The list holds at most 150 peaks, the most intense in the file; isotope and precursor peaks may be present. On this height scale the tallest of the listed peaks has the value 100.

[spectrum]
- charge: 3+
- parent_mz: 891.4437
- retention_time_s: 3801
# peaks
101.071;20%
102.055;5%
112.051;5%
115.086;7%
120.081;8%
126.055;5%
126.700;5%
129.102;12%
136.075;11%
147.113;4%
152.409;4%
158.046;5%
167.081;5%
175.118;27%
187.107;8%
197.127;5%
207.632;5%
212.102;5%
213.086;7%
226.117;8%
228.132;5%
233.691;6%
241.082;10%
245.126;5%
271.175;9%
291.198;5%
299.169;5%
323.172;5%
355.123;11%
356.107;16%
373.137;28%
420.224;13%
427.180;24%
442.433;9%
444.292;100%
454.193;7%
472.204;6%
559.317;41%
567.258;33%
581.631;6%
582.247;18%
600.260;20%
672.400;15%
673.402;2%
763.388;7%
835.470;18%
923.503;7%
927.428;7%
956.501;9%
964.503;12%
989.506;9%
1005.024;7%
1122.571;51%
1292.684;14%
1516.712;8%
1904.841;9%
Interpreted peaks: y1+ = 175.118 | y4+ = 444.292 | y5+ = 559.317 | y6+ = 672.400 | y7+ = 835.470 | y8+ = 964.503 | y10+ = 1122.571 | y12+ = 1292.684 | b3+ = 373.137 | b4+ = 472.204 | b5+ = 600.260 | y2-NH3+ = 271.175 | b2-NH3+ = 241.082 | b3-H2O+ = 355.123 | b3-NH3+ = 356.107 | b4-H2O+ = 454.193 | b5-H2O+ = 582.247 | a1+ = 101.071 | int(QP) = 226.117 | int(VQ) = 228.132 | int(QPP) = 323.172 | int(QPPP) = 420.224 | int(PPPQM(ox)) = 567.258 | imm. E = 102.055 | imm. Y = 136.075 | y6+ isotope = 673.402
Possible peptides:
  QEDVQPPPQM(ox)ITGIGTEYIN(deam)GVIR [90%]
Mass error: -2.6 ppm | Explained intensity: 71% | Backbone bonds with an ion: 11 of 23 | From protein: Chemotaxis protein CheW (HMPREF9195_01884, A0AA87NQJ6) | Protein positions: 108-131 | Measured neutral mass: 2671.309 Da | Stretches of unproven order: Q1-D3, P6-T12, G13-I14, G15-T16, G21-I23

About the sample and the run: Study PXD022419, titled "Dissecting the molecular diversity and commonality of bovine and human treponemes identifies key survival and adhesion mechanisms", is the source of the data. Sample conditions: material: cell pellet. The proteins were cleaved with trypsin. Spectra were acquired on Q Exactive.